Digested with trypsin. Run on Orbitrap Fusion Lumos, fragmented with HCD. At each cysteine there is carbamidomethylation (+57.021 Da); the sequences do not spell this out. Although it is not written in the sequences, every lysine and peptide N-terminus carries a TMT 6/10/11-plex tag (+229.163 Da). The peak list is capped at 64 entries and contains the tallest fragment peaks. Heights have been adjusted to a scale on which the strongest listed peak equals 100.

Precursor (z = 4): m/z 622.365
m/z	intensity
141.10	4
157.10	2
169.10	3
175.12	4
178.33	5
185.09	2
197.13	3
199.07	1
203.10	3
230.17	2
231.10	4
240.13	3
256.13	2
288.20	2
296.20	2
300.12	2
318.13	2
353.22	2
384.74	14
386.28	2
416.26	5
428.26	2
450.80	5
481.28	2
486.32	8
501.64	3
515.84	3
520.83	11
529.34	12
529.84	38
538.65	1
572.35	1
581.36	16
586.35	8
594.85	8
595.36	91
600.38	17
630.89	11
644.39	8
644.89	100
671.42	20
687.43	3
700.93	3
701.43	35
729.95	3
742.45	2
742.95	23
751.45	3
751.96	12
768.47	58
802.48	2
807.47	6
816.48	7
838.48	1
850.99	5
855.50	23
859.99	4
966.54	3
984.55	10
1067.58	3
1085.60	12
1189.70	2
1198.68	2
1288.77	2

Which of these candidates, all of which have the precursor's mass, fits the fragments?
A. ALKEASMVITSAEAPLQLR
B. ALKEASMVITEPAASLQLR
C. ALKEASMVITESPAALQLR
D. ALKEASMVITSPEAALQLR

The answer is ALKEASMVITESPAALQLR, option C. b and y ions matched in the spectrum: 17 for A, 20 for B, 25 for C and 19 for D.

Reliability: very high, 99%
Peaks accounted for:
141.10 internal-PA-CO
157.10 internal-SP-CO
169.10 internal-PA
175.12 y1
185.09 internal-SP
203.10 internal-TE-CO
230.17 tag ion
231.10 internal-TE
240.13 internal-PAA
256.13 internal-SPA
288.20 y2
300.12 internal-TES-H2O
318.13 internal-TES
384.74 y7^2
386.28 b3^2
416.26 y3
428.26 y8^2
450.80 b4^2
481.28 internal-PAALQ
486.32 b5^2
520.83 b6-H2O^2
529.34 y4
529.84 b6^2
586.35 b7-H2O^2
595.36 b7^2
600.38 y5
644.89 b8^2
671.42 y6
701.43 b9^2
742.95 b10-H2O^2
751.45 y7-NH3
751.96 b10^2
768.47 y7
807.47 b11-H2O^2
816.48 b11^2
838.48 y8-NH3
850.99 b12-H2O^2
855.50 y8
859.99 b12^2
966.54 y9-H2O
984.55 y9
1067.58 y10-H2O
1085.60 y10
1189.70 b7
1198.68 y11
1288.77 b8